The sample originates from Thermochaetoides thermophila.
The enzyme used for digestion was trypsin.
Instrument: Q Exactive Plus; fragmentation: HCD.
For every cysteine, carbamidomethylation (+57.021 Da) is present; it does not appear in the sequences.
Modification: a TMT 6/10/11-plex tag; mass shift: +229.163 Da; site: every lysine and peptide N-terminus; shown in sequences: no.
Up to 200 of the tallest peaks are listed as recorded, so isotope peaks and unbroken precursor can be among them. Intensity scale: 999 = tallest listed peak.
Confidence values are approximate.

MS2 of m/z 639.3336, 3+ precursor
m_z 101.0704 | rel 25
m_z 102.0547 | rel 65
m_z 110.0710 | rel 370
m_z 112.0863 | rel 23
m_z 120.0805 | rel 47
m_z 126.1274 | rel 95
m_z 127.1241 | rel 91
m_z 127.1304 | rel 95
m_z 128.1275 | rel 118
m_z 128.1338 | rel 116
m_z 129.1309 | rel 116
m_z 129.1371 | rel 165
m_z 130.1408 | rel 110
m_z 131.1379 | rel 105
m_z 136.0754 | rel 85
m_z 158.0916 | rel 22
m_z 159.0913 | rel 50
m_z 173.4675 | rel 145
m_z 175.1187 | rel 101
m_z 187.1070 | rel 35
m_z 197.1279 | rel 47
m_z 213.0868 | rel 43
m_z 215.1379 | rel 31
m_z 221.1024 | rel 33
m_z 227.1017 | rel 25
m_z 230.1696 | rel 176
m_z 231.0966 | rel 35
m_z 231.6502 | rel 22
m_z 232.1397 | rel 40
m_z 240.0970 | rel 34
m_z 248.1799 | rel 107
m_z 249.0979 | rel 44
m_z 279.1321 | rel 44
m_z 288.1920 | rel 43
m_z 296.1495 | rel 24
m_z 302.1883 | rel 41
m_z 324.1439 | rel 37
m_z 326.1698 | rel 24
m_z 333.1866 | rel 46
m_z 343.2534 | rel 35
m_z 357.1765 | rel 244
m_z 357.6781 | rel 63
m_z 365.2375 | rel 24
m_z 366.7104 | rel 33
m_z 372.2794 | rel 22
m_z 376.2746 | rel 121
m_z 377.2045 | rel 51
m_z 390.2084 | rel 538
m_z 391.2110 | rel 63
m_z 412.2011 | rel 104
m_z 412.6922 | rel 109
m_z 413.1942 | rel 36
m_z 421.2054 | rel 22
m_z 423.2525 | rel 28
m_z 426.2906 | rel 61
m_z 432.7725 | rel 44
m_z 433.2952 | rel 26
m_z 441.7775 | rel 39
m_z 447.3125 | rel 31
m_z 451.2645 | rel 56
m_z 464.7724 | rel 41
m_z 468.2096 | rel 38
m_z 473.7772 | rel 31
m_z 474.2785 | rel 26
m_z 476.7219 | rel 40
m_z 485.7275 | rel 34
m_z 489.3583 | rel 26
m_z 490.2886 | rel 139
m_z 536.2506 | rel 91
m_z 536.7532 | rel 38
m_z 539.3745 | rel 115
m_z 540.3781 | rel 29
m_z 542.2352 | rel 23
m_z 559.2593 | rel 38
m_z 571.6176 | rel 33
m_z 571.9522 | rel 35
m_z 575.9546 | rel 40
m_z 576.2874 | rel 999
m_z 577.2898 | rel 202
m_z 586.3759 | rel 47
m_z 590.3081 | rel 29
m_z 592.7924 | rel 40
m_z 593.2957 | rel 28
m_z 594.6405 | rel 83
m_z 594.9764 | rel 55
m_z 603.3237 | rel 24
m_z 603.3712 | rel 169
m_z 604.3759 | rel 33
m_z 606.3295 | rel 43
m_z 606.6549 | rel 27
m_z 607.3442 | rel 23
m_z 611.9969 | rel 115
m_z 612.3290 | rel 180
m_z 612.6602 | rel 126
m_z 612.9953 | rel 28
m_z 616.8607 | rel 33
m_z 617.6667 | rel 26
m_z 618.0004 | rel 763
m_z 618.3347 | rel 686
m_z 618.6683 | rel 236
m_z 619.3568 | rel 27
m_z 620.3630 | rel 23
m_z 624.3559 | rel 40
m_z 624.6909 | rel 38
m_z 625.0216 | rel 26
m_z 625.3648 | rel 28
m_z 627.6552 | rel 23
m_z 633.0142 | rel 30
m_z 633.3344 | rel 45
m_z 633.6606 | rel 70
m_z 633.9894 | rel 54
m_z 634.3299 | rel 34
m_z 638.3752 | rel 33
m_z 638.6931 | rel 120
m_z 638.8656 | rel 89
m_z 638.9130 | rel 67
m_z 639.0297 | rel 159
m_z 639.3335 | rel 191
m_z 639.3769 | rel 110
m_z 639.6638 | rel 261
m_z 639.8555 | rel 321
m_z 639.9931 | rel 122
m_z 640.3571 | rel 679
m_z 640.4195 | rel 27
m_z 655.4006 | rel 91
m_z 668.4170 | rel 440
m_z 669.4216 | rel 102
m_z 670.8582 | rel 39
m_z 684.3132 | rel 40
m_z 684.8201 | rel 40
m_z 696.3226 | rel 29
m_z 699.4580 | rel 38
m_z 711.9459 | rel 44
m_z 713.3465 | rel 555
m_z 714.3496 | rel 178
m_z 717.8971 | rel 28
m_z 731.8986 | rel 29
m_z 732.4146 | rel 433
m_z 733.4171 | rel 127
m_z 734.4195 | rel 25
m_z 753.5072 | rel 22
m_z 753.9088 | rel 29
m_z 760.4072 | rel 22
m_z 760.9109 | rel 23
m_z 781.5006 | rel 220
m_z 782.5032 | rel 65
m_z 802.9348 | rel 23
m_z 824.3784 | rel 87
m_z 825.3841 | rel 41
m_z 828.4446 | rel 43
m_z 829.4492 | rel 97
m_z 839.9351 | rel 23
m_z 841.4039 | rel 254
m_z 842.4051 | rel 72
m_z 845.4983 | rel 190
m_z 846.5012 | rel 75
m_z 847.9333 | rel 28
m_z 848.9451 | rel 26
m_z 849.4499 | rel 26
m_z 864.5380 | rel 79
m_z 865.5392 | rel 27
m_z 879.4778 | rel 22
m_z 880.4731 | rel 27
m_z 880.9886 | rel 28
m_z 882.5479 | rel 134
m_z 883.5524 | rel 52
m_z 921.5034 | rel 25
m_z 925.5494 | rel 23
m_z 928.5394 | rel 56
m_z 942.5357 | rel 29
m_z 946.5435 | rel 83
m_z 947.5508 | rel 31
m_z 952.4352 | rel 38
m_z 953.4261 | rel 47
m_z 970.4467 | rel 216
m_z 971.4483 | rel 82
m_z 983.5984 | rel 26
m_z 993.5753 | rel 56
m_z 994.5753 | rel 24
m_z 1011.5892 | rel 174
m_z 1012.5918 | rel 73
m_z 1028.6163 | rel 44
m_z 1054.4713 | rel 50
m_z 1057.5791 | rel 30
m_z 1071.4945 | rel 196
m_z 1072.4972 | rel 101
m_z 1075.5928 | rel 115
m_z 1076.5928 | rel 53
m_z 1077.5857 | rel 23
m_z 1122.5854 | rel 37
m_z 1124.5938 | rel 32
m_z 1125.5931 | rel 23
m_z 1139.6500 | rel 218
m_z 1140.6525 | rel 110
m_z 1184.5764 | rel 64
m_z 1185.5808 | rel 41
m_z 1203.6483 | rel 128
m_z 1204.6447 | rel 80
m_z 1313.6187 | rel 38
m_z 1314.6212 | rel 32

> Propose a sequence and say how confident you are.
M[Oxidation]LLELTEQHWGTGR
Conf.: confident, 99%

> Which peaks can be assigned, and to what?
immonium Q (101.07) | immonium E (102.05) | immonium H (110.07) | immonium R-NH3 (112.09) | reporter ion (126.13) | reporter ion (127.12) | reporter ion (127.13) | reporter ion (128.13) | reporter ion (128.13) | reporter ion (129.13) | reporter ion (129.14) | reporter ion (130.14) | reporter ion (131.14) | y1-NH3+ (158.09) | immonium W (159.09) | y1+ (175.12) | int LT-H2O (197.13) | int TE-H2O (213.09) | int LT (215.14) | whole tag (230.17) | int TE (231.10) | y2+ (232.14) | int HW-CO (296.15) | int HW (324.14) | y3+ (333.19) | y6++ (357.18) | y6++ isotope (357.68) | b1+ (377.20) | y4+ (390.21) | y4+ isotope (391.21) | y7-H2O++ (412.20) | y7-NH3++ (412.69) | y7-NH3++ isotope (413.19) | y7++ (421.21) | b2-CH4SO+ (426.29) | y8-H2O++ (476.72) | y8++ (485.73) | b2+ (490.29) | y9++ (536.25) | y9++ isotope (536.75) | b3-CH4SO+ (539.37) | b3-CH4SO+ isotope (540.38) | y5-NH3+ (559.26) | y5+ (576.29) | y5+ isotope (577.29) | y10++ (592.79) | y10++ isotope (593.30) | b3+ (603.37) | b3+ isotope (604.38) | parent-CH4SO+++ (618.00) | parent-CH4SO+++ isotope (618.33) | parent-CH4SO+++ 2nd isotope (618.67) | parent-H2O+++ (633.33) | parent-NH3+++ (633.66) | parent-NH3+++ isotope (633.99) | parent-NH3+++ 2nd isotope (634.33) | parent+++ (639.33) | parent+++ isotope (639.66) | parent+++ 2nd isotope (639.99) | b4-CH4SO+ (668.42) | b4-CH4SO+ isotope (669.42) | b9++ (670.86) | y6-NH3+ (696.32) | y6+ (713.35) | y6+ isotope (714.35) | b4+ (732.41) | b4+ isotope (733.42) | b4+ 2nd isotope (734.42) | b5-CH4SO+ (781.50) | b5-CH4SO+ isotope (782.50) | y7-NH3+ (824.38) | y7-NH3+ isotope (825.38) | y7+ (841.40) | y7+ isotope (842.41) | b5+ (845.50) | b5+ isotope (846.50) | b6-CH4SO+ (882.55) | b6-CH4SO+ isotope (883.55) | b6-H2O+ (928.54) | b6+ (946.54) | b6+ isotope (947.55) | y8-H2O+ (952.44) | y8-NH3+ (953.43) | y8+ (970.45) | y8+ isotope (971.45) | b7-CH4SO+ (1011.59) | b7-CH4SO+ isotope (1012.59) | y9-NH3+ (1054.47) | b7-H2O+ (1057.58) | y9+ (1071.49) | y9+ isotope (1072.50) | b7+ (1075.59) | b7+ isotope (1076.59) | b8-CH4SO+ (1139.65) | b8-CH4SO+ isotope (1140.65) | y10+ (1184.58) | y10+ isotope (1185.58) | b8+ (1203.65) | b8+ isotope (1204.64) | y11+ (1313.62) | y11+ isotope (1314.62)

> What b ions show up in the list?
b1, b2, b3, b4, b5, b6, b7, b8 and b9.

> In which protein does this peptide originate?
MYND-type domain-containing protein (CTHT_0018760, G0S2W8, Chaetomium thermophilum), residues 202 to 215.

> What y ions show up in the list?
y1, y2, y3, y4, y5, y6, y7, y8, y9, y10 and y11.